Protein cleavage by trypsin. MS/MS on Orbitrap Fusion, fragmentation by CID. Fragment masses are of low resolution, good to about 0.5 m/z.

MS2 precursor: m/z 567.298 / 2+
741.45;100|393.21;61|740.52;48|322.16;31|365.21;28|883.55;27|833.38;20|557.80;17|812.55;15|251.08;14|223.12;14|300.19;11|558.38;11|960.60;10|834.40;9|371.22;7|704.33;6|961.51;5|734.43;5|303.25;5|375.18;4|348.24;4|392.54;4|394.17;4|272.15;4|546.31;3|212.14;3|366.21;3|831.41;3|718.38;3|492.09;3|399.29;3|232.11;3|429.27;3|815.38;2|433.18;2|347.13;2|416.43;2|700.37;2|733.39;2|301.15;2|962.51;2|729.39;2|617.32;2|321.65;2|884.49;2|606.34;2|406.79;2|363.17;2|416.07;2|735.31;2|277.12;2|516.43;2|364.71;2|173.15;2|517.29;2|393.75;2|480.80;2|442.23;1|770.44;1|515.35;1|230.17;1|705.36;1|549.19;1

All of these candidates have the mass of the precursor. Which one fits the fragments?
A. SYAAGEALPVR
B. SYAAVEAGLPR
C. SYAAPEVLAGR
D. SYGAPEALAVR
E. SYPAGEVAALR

Candidate C: SYAAPEVLAGR.

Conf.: almost certain, 99%
Peak identities: 223.12 [a2]; 232.11 [y2]; 251.08 [b2]; 303.25 [y3]; 322.16 [b3]; 365.21 [a4]; 371.22 [y7^2]; 375.18 [b4-H2O]; 393.21 [b4]; 399.29 [y4-NH3]; 416.43 [y4]; 558.38 [precursor-H2O^2]; 700.37 [b7-H2O]; 718.38 [b7]; 741.45 [y7]; 812.55 [y8]; 831.41 [b8]; 883.55 [y9]